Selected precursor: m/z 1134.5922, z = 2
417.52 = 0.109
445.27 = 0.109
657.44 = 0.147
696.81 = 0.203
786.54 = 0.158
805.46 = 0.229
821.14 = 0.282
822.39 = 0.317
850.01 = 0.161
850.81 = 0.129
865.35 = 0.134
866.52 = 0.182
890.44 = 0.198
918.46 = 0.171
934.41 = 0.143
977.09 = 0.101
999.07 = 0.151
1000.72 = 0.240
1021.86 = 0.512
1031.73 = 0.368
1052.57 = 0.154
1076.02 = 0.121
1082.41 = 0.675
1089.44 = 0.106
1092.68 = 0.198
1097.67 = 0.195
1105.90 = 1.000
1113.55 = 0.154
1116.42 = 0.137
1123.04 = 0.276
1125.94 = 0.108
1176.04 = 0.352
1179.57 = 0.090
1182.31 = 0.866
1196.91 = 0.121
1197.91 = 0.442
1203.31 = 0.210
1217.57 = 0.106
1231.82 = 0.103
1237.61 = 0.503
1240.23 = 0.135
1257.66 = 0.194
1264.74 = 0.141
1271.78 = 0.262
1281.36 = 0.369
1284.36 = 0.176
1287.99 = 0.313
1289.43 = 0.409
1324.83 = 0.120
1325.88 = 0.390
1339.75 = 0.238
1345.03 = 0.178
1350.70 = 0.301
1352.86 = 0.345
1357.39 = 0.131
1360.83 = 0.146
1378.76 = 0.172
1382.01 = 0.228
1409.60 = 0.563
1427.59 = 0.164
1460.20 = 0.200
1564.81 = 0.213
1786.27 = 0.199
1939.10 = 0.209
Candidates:
#1 [TMT6plex]-QSVFNIIMNMNEQNK[TMT6plex] | probable
Monoisotopic mass: 2267.1808 Da; Precursor mass error: -4.8 ppm; Protein match: Phosphatidylinositol-3,5-bisphosphate 3-phosphatase MTMR6 (MTMR6, Q9Y217); Location: 510-524; Taxon: Homo sapiens; Observed mass: 2267.170 Da
Ions assigned: 445.27 is b2, 805.46 is b5, 890.44 is a6, 918.46 is b6, 1031.73 is b7, 1125.94 is parent-H2O++, 1237.61 is y8, 1350.70 is y9

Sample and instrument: Species: Homo sapiens. The digestion used trypsin. MS2 spectra: CID, acquired on Orbitrap Fusion. Fragment tolerance: 0.5 m/z.